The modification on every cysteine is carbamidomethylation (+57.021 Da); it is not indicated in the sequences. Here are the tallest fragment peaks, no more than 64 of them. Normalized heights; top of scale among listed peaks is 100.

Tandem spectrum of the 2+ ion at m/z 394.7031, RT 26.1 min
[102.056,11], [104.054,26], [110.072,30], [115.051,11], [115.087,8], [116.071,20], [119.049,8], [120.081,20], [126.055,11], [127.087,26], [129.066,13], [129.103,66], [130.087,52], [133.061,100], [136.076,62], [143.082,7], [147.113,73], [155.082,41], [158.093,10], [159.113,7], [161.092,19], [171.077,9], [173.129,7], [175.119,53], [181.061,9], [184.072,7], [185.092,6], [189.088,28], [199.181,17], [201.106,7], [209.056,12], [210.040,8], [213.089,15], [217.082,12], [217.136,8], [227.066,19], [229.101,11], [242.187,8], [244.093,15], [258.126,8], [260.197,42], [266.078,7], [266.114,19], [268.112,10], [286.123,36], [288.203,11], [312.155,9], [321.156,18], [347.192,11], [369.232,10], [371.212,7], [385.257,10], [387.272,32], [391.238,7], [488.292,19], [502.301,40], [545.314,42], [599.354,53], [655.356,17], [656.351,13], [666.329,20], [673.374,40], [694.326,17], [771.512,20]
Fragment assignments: 147.113: y1 +K, 260.197: y2 +L, 391.238: y3 +M, 488.292: y4 +P, 545.314: y5 +G, 673.374: y6 +Q, 244.093: b2 +DQ, 129.103: y1-H2O, 130.087: y1-NH3, 242.187: y2-H2O, 656.351: y6-NH3, 227.066: b2-NH3, 286.123: int(GPM), 104.054: M immonium
Possible sequences:
  DQGPMLK, probability 0.99
Modified residues: none
Formula: C33H57N9O11S
Monoisotopic mass: 787.3898 Da
Precursor error: +2.3 ppm
Bond coverage: 6 of 6
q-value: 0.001
From protein: V-type ATP synthase beta chain (atpB, A0AA87NU40)
Precursor neutral mass: 787.392 Da

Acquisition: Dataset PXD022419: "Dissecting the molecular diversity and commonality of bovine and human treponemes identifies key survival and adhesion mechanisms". Recorded for this sample: organism: Treponema sp. T19; material: cell pellet. Protease: trypsin. Measured on Q Exactive.